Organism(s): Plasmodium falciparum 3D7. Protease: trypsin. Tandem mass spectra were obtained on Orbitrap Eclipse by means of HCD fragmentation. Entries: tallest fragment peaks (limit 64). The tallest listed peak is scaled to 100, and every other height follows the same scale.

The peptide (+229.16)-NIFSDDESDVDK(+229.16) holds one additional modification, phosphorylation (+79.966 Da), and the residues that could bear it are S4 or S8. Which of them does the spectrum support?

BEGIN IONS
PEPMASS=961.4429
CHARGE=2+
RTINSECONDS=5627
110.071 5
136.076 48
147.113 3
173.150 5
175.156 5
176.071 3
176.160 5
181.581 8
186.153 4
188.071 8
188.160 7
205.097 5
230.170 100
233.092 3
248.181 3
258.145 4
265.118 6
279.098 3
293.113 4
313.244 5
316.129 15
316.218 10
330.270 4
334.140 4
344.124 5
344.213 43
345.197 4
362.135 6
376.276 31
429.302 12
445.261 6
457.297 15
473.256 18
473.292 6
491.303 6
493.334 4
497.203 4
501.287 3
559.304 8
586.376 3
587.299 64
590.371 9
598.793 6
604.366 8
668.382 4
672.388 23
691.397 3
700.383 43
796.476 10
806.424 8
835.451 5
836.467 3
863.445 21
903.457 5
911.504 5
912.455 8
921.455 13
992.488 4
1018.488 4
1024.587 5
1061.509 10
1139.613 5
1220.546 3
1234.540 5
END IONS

The answer is S8, corresponding to (+229.16)-NIFSDDES(+79.97)DVDK(+229.16). Evidence: b4 at 691.397 and b5 at 806.424. Fits S8. Does not fit S4.

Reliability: firm, 99%
Interpreted peaks:
  230.170 cleaved tag
  316.218 a1
  344.213 b1
  376.276 y1
  429.302 a2
  457.297 b2
  473.292 y2-H2O
  491.303 y2
  590.371 y3
  604.366 b3
  691.397 b4
  806.424 b5
  912.455 precursor-H3PO4++
  921.455 b6
  1018.488 y7-H3PO4
  1220.546 y9-H3PO4
  1234.540 b9-H3PO4